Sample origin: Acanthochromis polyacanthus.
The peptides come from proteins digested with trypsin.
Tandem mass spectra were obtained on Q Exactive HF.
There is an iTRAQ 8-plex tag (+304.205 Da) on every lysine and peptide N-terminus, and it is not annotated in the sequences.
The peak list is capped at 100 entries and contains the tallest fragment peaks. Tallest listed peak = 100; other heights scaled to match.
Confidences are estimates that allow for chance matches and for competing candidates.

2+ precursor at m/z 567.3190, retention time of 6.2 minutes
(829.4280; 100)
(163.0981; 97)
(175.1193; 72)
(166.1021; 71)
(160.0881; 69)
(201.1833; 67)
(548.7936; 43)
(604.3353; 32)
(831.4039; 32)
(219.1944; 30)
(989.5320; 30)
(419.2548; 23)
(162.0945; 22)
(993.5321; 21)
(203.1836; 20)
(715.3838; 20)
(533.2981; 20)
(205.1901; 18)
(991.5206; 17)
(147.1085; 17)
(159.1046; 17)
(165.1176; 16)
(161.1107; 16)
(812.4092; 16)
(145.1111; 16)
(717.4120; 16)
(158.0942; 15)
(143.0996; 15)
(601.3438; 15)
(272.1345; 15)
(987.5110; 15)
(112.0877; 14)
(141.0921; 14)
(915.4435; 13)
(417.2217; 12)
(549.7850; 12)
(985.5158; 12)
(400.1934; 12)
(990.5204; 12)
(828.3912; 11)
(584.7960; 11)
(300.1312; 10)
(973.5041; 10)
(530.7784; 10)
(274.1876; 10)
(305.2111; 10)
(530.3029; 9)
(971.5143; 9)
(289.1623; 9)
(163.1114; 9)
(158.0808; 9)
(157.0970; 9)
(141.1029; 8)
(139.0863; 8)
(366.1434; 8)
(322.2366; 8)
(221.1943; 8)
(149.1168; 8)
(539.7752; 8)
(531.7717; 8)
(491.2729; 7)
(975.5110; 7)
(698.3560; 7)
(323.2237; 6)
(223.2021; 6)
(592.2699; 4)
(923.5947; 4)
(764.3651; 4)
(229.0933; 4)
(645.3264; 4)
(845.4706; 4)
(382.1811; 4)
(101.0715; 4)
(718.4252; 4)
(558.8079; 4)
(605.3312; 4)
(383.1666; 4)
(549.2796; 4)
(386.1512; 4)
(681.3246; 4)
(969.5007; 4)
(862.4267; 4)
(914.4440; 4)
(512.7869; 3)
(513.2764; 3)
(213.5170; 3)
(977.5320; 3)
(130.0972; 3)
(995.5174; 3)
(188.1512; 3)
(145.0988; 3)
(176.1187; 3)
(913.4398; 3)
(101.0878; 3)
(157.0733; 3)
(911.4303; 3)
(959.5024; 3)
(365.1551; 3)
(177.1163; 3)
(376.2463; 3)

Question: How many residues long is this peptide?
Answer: It contains 7 residues.

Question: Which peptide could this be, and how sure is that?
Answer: NNAIQNR
Assignment confidence: confident, 99%

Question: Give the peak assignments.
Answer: 175.1193 y1 +R | 289.1623 y2 +N | 417.2217 y3 +Q | 530.3029 y4 +I | 601.3438 y5 +A | 715.3838 y6 +N | 419.2548 b1 +N | 533.2981 b2 +N | 604.3353 b3 +A | 717.4120 b4 +I | 845.4706 b5 +Q | 158.0942 y1-NH3 | 272.1345 y2-NH3 | 400.1934 y3-NH3 | 513.2764 y4-NH3 | 698.3560 y6-NH3 | 558.8079 prec-NH3++ | 101.0715 Q immonium | 112.0877 R-NH3 immonium | 305.2111 tag ion

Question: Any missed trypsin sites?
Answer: No missed sites.

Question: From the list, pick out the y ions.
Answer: y1, y2, y3, y4, y5 and y6.

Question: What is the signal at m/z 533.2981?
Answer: That peak, m/z 533.2981, is b2: the first 2 residues (NN), charge 1+.

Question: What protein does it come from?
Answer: Syntaxin-16 (A0A3Q1G386), residues 15 to 21.